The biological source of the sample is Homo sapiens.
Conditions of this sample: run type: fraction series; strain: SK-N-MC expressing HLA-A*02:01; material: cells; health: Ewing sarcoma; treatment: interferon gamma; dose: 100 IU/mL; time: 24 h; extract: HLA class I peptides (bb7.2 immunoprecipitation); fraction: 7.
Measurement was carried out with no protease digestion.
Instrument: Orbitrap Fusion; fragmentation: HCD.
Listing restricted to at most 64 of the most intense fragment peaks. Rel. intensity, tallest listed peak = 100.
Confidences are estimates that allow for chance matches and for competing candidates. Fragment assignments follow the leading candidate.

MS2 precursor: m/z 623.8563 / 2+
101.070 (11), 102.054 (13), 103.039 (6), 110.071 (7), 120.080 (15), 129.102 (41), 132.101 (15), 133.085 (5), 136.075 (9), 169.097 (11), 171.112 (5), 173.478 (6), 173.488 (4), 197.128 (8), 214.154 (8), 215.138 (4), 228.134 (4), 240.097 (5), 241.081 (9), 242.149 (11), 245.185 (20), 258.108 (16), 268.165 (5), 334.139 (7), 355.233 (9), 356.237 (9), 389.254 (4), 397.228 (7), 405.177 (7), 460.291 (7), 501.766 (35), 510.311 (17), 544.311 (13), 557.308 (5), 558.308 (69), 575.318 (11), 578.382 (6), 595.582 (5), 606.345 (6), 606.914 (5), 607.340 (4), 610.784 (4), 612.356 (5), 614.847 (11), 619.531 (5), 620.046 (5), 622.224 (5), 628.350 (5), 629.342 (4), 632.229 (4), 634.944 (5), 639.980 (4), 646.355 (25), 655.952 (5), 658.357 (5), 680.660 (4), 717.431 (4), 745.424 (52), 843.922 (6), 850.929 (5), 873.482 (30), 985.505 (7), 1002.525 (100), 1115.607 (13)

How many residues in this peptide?
The peptide is 11 residues long.

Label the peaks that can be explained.
1002.525 -> b9, 558.308 -> b10²⁺, 745.424 -> b7, 501.766 -> b9²⁺, 873.482 -> b8, 646.355 -> b6, 245.185 -> y2, 258.108 -> internal QE, 120.080 -> immonium F, 132.101 -> y1, 102.054 -> immonium E, 1115.607 -> b10, 101.070 -> immonium Q, 614.847 -> precursor-H2O²⁺, 575.318 -> b5, 460.291 -> b4, 334.139 -> internal FAD, 985.505 -> b9-NH3, 405.177 -> internal FADA, 240.097 -> internal QE-H2O, 628.350 -> b6-H2O, 171.112 -> internal AV, 557.308 -> b5-H2O, 717.431 -> a7, 228.134 -> internal VQ, 389.254 -> b3

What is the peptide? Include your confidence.
KLFADAVQELL
Posterior probability: 99%

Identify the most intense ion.
That's b9 at m/z 1002.525, in other words the first 9 residues (KLFADAVQE), charge 1+.

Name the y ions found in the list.
y1 and y2.

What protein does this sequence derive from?
DNA replication licensing factor MCM7 (MCM7, P33993), residues 75 to 85.